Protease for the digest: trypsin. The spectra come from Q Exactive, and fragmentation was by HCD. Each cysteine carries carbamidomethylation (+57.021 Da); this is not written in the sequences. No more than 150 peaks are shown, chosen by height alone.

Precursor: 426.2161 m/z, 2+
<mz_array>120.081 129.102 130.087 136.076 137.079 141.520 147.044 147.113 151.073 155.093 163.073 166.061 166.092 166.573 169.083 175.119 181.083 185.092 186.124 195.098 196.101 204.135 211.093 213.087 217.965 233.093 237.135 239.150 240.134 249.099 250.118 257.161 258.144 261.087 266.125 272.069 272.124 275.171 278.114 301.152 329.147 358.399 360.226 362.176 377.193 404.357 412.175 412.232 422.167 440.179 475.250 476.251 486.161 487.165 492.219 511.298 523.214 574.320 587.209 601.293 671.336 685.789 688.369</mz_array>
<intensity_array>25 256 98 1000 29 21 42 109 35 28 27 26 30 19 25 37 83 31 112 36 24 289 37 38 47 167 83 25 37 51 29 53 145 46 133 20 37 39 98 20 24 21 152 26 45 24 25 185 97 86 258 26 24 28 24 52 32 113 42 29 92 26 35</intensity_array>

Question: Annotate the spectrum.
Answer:
  129.102 y(1)-H2O
  130.087 y(1)-NH3
  136.076 Y immonium
  137.079 Y immonium 13C
  147.113 y(1)
  186.124 y(2)-H2O
  204.135 y(2)
  250.118 a(2)
  261.087 b(2)-NH3
  272.124 VN[Deamidated]G internal
  278.114 b(2)
  329.147 NVN[Deamidated] internal
  360.226 y(4)
  475.250 y(5)
  476.251 y(5) 13C
  574.320 y(6)
  671.336 y(7)-NH3
  688.369 y(7)

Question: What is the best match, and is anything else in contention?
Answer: YNVN[Deamidated]GVGK (0.99)

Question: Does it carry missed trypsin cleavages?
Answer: No missed cleavages.

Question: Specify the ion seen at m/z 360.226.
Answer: The ion y(4) accounts for m/z 360.226: the last 4 residues (GVGK), charge 1+.

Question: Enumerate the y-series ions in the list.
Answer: y1, y2, y4, y5, y6 and y7.

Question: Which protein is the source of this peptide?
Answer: Glia-derived nexin (Serpine2, Q07235), residues 83 to 90.